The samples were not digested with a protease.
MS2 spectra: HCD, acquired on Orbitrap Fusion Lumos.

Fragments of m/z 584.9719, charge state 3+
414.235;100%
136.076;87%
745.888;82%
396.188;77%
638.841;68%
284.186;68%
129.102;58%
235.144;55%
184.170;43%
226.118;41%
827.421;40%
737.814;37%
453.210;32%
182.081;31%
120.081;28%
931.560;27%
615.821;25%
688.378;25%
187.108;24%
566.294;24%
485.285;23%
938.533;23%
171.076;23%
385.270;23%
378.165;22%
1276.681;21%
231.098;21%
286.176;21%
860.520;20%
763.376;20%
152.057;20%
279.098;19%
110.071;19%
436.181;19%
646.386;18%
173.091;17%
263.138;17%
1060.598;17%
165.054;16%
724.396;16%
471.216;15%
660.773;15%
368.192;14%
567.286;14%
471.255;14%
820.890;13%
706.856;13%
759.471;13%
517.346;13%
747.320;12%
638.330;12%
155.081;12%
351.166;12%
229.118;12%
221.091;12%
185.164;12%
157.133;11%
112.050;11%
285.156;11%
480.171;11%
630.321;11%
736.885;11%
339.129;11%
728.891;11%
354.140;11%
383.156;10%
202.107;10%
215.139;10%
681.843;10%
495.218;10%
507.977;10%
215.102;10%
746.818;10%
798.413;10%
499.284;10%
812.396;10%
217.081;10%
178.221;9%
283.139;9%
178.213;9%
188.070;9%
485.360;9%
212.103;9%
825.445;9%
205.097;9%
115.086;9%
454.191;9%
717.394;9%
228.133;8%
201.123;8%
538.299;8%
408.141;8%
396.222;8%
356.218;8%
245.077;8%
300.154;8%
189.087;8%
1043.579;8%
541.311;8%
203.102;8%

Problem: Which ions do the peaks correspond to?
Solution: 136.076 [Imm-Y] | 745.888 [y13++] | 638.841 [y11++] | 235.144 [a2+] | 827.421 [y14++] | 931.560 [y8+] | 688.378 [y12++] | 378.165 [b3+] | 1276.681 [y11+] | 286.176 [int ATI] | 860.520 [y7+] | 646.386 [y5+] | 263.138 [b2+] | 1060.598 [y9+] | 759.471 [y6+] | 517.346 [y4+] | 630.321 [y11-NH3++] | 736.885 [y13-H2O++] | 1043.579 [y9-NH3+]

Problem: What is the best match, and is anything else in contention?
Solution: VYDVSEEATIEKIRT, probability 0.99

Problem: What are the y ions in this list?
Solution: y4, y5, y6, y7, y8, y9, y11, y12, y13 and y14.

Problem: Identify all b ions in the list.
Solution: b2 and b3.